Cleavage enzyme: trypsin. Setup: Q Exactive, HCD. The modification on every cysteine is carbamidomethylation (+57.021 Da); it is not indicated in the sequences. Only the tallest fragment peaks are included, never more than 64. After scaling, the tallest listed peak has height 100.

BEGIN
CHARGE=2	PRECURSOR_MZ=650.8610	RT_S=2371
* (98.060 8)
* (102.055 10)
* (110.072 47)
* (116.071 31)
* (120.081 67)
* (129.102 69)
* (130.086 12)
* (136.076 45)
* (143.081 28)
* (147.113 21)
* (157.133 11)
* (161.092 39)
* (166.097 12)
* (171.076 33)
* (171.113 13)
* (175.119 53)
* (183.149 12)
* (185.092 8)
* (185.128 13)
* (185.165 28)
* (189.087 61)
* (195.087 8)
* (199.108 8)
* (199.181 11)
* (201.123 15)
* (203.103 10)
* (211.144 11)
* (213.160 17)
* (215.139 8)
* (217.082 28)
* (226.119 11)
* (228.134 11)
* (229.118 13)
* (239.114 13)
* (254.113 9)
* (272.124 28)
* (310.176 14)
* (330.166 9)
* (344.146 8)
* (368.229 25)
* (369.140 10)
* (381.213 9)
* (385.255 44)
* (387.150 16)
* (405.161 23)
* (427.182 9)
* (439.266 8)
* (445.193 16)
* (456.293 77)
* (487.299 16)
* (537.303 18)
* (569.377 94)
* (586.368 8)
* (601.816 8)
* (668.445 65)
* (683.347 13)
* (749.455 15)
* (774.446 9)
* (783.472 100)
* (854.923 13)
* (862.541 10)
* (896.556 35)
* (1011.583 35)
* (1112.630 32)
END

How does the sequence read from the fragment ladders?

The precursor, m/z 650.8610 with charge state 2+, has neutral mass 1299.707 Da.

y series, reading in from the C-terminus, initial value water plus a proton (19.018):
y1 175.119: +156.101 = R
y3 385.255: +210.136 = a gap (could be L/I + P, in either order)
y4 456.293: +71.038 = A
y5 569.377: +113.084 = L/I
y6 668.445: +99.068 = V
y7 783.472: +115.027 = D
y8 896.556: +113.084 = L/I
y9 1011.583: +115.027 = D
y10 1112.630: +101.047 = T
Remainder from the last y ion to MH+: 188.08 = a gap (could be S + T, in either order)

b fragments, read from the N-terminus, starting with one proton (1.007):
b2 189.087: +188.080 = a gap (could be G + M, or S + T, in either order)
b4 405.161: +216.074 = a gap (could be D + T, or E + S, in either order)

These singly charged ions give only part of the sequence: [gap 188.080]TDLDVLA[gap 210.136]R. L is written for L/I.

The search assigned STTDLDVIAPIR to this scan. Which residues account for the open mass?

- ST: calculated 188.080, observed 188.080
- PI: calculated 210.137, observed 210.136
Peptide mass: 1299.703 Da (calculated).

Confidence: 0.99
Interpreted peaks:
int(IA-CO) 157.133
a2 161.092
b2-H2O 171.076
y1 175.119
int(PI-CO) 183.149
int(TT-H2O) 185.092
int(IA) 185.128
int(VI-CO) 185.165
b2 189.087
int(DL-CO) 201.123
int(TT) 203.103
int(PI) 211.144
int(VI) 213.160
int(TD) 217.082
int(DL) 229.118
b3-H2O 272.124
int(TDL) 330.166
int(DLD) 344.146
y3-NH3 368.229
y3 385.255
b4-H2O 387.150
b4 405.161
y4-NH3 439.266
int(TDLD) 445.193
y4 456.293
y5 569.377
y6 668.445
y7 783.472
y8 896.556
y9 1011.583
y10 1112.630